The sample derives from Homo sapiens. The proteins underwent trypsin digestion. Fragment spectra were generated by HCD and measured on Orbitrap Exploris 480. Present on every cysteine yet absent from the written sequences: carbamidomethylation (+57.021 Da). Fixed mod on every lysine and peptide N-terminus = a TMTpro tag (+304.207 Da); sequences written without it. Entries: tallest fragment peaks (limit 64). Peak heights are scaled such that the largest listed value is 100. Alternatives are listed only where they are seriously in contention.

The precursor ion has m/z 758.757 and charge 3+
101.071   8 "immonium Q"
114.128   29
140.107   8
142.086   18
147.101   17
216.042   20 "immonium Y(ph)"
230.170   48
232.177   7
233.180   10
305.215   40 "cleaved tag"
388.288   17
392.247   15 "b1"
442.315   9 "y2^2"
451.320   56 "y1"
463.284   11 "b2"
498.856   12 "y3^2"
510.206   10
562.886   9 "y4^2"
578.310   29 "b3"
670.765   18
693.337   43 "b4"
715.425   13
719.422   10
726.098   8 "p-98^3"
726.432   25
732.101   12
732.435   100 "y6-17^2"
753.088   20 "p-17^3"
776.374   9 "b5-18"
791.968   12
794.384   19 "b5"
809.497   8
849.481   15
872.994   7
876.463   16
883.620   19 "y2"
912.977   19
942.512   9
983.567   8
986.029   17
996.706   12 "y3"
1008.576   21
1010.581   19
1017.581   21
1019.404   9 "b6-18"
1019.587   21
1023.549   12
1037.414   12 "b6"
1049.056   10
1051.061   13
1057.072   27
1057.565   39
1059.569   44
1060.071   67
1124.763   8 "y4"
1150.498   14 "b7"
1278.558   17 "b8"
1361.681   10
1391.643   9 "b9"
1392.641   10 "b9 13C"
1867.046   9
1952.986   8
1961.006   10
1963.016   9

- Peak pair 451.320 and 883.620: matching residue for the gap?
  Difference 432.300, in line with lysine (K) with a TMTpro tag (residue mass 432.302).

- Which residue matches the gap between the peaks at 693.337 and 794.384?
  Peak-to-peak difference 101.047; matches threonine (T), residue mass 101.048.

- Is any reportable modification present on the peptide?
  Yes. Present: phosphorylation on Y6.

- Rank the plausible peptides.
  #1 SADDTY(+79.97)LQLKK (firm, 99%)

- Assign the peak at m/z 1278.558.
  The ion b8 accounts for m/z 1278.558: the first 8 residues (SADDTYLQ), charge 1+.